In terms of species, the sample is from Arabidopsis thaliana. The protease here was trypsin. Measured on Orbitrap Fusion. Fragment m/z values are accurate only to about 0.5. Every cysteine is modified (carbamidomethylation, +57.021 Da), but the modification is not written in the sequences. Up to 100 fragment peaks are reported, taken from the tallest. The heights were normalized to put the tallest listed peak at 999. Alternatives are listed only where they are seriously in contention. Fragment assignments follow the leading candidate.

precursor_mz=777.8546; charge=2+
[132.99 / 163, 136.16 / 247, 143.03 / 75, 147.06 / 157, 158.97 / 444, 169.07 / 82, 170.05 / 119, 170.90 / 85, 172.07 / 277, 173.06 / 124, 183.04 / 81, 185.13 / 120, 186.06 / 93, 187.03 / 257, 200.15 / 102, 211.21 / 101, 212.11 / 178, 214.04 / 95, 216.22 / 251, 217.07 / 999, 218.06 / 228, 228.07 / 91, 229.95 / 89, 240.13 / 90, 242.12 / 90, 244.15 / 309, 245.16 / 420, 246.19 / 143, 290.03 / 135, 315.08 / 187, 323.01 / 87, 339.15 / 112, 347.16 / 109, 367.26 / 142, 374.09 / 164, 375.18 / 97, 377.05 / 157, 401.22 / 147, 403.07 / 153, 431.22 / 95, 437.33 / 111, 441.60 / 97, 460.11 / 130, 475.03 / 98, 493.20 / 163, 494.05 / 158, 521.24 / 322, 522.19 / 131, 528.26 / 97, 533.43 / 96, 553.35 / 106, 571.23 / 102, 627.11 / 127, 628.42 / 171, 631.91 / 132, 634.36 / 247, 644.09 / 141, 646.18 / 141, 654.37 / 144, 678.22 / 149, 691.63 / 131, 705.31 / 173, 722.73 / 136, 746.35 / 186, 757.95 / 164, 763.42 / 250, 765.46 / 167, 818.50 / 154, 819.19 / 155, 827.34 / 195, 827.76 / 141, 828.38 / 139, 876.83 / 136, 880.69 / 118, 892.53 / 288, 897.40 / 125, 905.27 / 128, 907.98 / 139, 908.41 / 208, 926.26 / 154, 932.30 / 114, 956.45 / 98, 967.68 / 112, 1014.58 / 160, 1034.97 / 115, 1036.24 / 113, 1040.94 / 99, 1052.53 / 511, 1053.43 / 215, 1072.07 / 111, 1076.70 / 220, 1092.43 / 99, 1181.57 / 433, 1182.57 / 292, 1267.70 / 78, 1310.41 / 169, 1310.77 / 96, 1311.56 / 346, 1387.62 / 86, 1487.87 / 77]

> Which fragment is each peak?
147.06: y1, 217.07: a2, 245.16: b2, 347.16: y3, 374.09: b3, 521.24: y5, 522.19: y5 13C, 634.36: y6, 763.42: y7, 892.53: y8, 1052.53: y9, 1053.43: y9 13C, 1181.57: y10, 1182.57: y10 13C, 1267.70: a11

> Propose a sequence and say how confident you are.
1. MLEECEELSSSLK 99%

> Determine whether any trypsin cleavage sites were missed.
It has none.

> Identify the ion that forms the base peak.
The peak at m/z 217.07 is assigned to a2, which represents the first 2 residues (ML), charge 1+, minus CO.

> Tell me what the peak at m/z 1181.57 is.
The peak at m/z 1181.57 is assigned to y10, which represents the last 10 residues (ECEELSSSLK), charge 1+.

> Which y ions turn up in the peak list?
y1, y3, y5, y6, y7, y8, y9 and y10.